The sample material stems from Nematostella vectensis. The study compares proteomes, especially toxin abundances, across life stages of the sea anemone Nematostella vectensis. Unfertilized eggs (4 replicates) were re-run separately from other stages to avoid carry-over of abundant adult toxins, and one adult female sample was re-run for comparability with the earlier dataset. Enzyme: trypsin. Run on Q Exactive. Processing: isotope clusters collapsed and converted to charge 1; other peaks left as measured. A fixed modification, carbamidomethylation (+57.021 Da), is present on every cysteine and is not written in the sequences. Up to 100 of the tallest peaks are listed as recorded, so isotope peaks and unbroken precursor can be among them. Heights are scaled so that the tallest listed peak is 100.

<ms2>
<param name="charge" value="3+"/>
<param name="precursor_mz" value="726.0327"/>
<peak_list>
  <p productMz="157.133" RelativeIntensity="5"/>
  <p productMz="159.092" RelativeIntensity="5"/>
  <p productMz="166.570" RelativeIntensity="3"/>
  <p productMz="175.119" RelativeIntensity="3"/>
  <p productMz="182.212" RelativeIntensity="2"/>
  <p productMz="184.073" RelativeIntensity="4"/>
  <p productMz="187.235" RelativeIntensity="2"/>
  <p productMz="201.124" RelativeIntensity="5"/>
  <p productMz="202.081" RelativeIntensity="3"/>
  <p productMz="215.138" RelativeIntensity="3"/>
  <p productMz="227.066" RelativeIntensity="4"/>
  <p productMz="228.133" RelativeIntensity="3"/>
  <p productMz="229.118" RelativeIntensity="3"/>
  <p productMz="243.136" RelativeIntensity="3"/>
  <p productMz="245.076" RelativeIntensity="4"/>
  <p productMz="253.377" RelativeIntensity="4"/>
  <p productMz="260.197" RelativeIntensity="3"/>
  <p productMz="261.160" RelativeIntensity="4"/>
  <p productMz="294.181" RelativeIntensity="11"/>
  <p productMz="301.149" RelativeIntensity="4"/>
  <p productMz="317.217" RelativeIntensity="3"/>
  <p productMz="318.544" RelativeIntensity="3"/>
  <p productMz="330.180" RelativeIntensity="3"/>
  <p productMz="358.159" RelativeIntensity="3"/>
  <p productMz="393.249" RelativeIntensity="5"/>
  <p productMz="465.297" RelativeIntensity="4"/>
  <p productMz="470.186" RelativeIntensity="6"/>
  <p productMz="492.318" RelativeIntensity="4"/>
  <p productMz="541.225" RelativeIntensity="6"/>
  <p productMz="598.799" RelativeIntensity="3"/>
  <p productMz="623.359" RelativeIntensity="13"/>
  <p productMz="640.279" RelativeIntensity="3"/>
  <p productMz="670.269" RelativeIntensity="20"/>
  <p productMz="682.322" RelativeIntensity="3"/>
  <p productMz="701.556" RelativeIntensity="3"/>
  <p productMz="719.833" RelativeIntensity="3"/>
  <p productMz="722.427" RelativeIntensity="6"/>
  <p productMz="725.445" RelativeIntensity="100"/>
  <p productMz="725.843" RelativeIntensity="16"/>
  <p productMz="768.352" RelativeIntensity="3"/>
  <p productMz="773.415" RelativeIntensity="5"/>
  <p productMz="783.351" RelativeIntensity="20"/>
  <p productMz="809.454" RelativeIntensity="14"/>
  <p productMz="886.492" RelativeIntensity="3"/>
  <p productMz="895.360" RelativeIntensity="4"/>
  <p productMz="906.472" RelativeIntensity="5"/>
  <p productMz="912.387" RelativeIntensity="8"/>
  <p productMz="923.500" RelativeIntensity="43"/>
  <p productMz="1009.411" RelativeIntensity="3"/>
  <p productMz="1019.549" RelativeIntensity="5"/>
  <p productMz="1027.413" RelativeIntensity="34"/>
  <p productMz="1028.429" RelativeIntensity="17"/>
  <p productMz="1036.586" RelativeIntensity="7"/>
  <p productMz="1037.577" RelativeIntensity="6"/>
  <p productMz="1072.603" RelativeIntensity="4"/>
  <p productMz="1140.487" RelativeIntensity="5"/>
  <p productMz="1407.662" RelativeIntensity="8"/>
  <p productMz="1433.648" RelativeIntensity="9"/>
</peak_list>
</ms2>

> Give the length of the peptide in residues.
19 amino acid residues.

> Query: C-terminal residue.
K, lysine.

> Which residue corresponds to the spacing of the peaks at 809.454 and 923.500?
It works out to 114.046, which fits asparagine (N) (residue mass 114.043).

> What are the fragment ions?
294.18 -> y2 +FK; 393.25 -> y3 +V; 492.32 -> y4 +V; 623.36 -> y5 +M; 722.43 -> y6 +V; 809.45 -> y7 +S; 923.50 -> y8 +N; 1036.59 -> y9 +L; 470.19 -> b4; 541.23 -> b5 +A; 670.27 -> b6 +E; 783.35 -> b7 +L; 912.39 -> b8 +E; 1027.41 -> b9 +D; 906.47 -> y8-NH3; 1019.55 -> y9-NH3; 895.36 -> b8-NH3; 1009.41 -> b9-H2O; 184.07 -> int(NS-H2O); 201.12 -> int(DI-CO); 202.08 -> int(NS); 215.14 -> int(EL-CO); 227.07 -> int(ED-H2O); 228.13 -> int(LN); 229.12 -> int(DI); 243.14 -> int(EL); 245.08 -> int(ED); 301.15 -> int(NSV); 358.16 -> int(LED)

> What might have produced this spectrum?
NPEEAELEDILNSVMVVFK, probability 98%

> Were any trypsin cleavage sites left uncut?
It has none.

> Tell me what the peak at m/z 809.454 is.
Peak at m/z 809.454, assigned y7: the last 7 residues (SVMVVFK), charge 1+.

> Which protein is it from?
Cullin-1 (NEMVEDRAFT_v1g189228, A7SFF7), residues 432 to 450.